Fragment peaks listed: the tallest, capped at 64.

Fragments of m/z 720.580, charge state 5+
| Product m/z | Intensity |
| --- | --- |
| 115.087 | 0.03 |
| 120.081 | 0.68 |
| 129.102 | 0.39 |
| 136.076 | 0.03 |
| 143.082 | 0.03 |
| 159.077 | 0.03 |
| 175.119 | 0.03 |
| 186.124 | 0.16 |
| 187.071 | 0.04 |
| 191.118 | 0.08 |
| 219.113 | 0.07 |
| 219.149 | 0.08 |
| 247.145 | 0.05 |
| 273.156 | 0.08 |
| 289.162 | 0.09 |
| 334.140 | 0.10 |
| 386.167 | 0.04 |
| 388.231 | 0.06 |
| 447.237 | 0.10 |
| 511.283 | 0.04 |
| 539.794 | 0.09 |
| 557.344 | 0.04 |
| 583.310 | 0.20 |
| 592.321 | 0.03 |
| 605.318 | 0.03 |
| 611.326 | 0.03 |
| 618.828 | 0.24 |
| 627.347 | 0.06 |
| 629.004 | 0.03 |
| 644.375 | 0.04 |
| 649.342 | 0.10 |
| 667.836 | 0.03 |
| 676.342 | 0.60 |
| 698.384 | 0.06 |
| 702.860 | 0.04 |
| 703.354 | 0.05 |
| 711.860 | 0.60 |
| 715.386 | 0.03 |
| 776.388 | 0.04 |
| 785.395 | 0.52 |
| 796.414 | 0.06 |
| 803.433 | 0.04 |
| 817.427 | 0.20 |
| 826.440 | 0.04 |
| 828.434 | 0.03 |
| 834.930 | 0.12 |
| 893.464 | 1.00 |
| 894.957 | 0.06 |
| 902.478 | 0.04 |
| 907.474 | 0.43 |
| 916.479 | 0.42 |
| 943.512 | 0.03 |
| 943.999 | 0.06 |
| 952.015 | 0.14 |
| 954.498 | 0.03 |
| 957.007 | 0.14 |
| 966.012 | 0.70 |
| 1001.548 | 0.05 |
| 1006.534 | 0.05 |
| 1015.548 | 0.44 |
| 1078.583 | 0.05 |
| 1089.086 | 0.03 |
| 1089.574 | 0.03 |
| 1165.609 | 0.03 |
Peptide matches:
- AANEKLAQQYGVRGFPTVVFADASGKPFGGFVGGR (high)
Mods: none | Chemical formula: C164H248N46O46 | Bond coverage: 24 of 34 | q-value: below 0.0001 | Protein match: Thioredoxin domain (Amuc_0147, B2ULU7) | Residues: 94-128 | Order taken from the database: N3-E4, K5-L6, Y10-R13, G14-F15, P16-T17, G30-F31
Matched peaks: 893.464 (y9); 966.012 (b18++); 120.081 (imm. F); 676.342 (y14++); 711.860 (y15++); 785.395 (y16++); 1015.548 (b19++); 907.474 (b17-H2O++); 916.479 (b17++); 618.828 (y13++); 583.310 (y12++); 817.427 (b15++); 186.124 (internal GK); 957.007 (b18-H2O++); 834.930 (y17++); 447.237 (y9++); 649.342 (y7); 334.140 (internal FAD); 539.794 (y11++); 289.162 (y3); 273.156 (internal SGK); 219.149 (internal VF-CO); 191.118 (internal FA-CO); 219.113 (internal FA); 627.347 (b6); 796.414 (y8); 388.231 (y4); 698.384 (b7); 247.145 (internal VF); 1078.583 (y11); 703.354 (y15-NH3++); 1006.534 (b19-H2O++); 187.071 (internal AD); 826.440 (b8); 776.388 (y16-H2O++); 511.283 (y10++); 702.860 (y15-H2O++); 386.167 (b4); 715.386 (b13++); 1165.609 (y12); 667.836 (y14-NH3++); 143.082 (b2); 954.498 (b9); 115.087 (a2); 592.321 (y6); 136.076 (imm. Y); 175.119 (y1); 159.077 (internal AS); 1089.086 (b20++); 611.326 (b17+++)

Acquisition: The sample was taken from Akkermansia muciniphila ATCC BAA-835. Sample conditions: strain: MucT (ATCC BAA-835); material: cells; medium: basal medium; treatment: vehicle control; time: 12 h. Peptides were generated by digestion with trypsin. The measurements used Orbitrap Exploris 480 as the mass spectrometer and HCD for fragmentation.